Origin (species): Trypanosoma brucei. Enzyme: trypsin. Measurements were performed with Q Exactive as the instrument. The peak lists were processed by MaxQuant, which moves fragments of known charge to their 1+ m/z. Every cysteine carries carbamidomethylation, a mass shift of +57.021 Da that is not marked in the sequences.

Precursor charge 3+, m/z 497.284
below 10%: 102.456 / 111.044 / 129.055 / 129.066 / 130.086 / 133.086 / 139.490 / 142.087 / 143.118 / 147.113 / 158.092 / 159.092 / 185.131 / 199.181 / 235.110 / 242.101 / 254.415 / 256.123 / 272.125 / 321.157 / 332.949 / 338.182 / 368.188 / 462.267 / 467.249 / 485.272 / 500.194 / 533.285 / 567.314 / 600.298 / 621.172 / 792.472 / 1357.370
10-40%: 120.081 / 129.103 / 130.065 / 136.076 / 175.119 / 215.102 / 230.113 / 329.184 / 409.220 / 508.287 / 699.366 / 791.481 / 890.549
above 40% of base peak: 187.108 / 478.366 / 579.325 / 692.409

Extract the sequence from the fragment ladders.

The precursor has m/z 497.284 and charge 3+, which gives a neutral mass of 1488.830 Da.

y ions read from the C-terminal end; the starting point is water plus a proton (19.018):
y1 175.119: +156.101 = R
y2 338.182: +163.063 = Y
y3 409.220: +71.038 = A
y4 508.287: +99.067 = V
y5 579.325: +71.038 = A
y6 692.409: +113.084 = L/I
y7 791.481: +99.072 = V
y8 890.549: +99.068 = V
End of the y ladder to MH+: 599.29 = a gap, left open

b series, read from the N-terminus, starting from a proton (1.007):
b2 215.102: +214.095 = a mass that would fit D + V
b3 272.125: +57.023 = G
b 600.298: +328.173 = a gap, left open
b 699.366: +99.068 = V

Reading, N- to C-terminus: [214.095 Da]G[328.173 Da]VVLAVAYR (unresolved stretches are given as masses). I and L are not distinguished.

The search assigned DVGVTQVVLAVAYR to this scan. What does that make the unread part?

DV weighs 214.095, for the gap of 214.095.
VTQ weighs 328.175, for the gap of 328.173.
Peptide mass: 1488.830 Da (calculated).

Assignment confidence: secure, 99%
Assigned peaks:
136.076,Y immonium
158.092,y1-NH3+
175.119,y1+
187.108,a2+
215.102,b2+
230.113,internal TQ
272.125,b3+
321.157,y2-NH3+
329.184,internal VTQ
338.182,y2+
409.220,y3+
508.287,y4+
579.325,y5+
600.298,b6+
692.409,y6+
699.366,b7+
791.481,y7+
890.549,y8+